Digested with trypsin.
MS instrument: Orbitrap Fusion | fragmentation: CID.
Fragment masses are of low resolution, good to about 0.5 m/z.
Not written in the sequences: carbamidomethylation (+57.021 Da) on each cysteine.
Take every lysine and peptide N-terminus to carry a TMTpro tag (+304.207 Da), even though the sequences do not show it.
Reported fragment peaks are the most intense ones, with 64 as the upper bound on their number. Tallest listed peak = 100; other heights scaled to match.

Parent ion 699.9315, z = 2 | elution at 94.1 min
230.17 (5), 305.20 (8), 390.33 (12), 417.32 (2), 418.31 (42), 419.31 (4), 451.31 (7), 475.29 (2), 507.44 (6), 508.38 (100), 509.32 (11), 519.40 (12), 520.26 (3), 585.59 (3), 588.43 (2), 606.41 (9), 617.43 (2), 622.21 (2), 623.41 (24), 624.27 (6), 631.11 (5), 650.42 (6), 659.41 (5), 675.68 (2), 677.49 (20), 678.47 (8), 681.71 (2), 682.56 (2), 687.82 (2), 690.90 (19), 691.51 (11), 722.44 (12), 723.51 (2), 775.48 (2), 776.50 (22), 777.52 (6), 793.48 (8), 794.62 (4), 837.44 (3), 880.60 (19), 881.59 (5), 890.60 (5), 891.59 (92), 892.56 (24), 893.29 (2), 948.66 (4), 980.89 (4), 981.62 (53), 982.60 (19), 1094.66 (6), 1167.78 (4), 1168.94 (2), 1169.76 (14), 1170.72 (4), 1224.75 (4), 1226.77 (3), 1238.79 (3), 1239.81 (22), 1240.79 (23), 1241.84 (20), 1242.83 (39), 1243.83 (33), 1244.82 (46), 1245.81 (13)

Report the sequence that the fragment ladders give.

The precursor at m/z 699.9315 with charge 2+ has a neutral mass of 1397.848 Da.

y ladder from the C-terminus, baseline water + proton = 19.018:
y1 451.31: +432.29 = K(+304.21)
y2 508.38: +57.07 = G
y3 623.41: +115.03 = D
y4 722.44: +99.03 = V
y5 793.48: +71.04 = A
y6 880.60: +87.12 = S
y7 981.62: +101.02 = T
Taking the last y ion from MH+ leaves 417.24 = L/I with the terminal +304.21

From the N-terminus, the b series, with one proton (1.007) as its origin:
b1 418.31: +417.30 = L/I with the terminal +304.21
b2 519.40: +101.09 = T
b3 606.41: +87.01 = S
b4 677.49: +71.08 = A
b5 776.50: +99.01 = V
b6 891.59: +115.09 = D
b7 948.66: +57.07 = G
From the last b ion to the whole peptide (MH+, less water): 432.19 = K(+304.21)

Matched to ITSAVDGK, 1397.838 Da calc. Note that the steps do not separate L from I.

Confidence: firm
What each peak is: 390.33 = a1; 418.31 = b1; 419.31 = b1 iso1; 451.31 = y1; 508.38 = y2; 509.32 = y2 iso1; 519.40 = b2; 520.26 = b2 iso1; 588.43 = b3-H2O; 606.41 = b3; 623.41 = y3; 624.27 = y3 iso1; 659.41 = b4-H2O; 677.49 = b4; 678.47 = b4 iso1; 690.90 = precursor-H2O++; 722.44 = y4; 723.51 = y4 iso1; 775.48 = y5-H2O; 776.50 = b5; 777.52 = b5 iso1; 793.48 = y5; 794.62 = y5 iso1; 880.60 = y6; 881.59 = y6 iso1; 891.59 = b6; 892.56 = b6 iso1; 948.66 = b7; 981.62 = y7; 982.60 = y7 iso1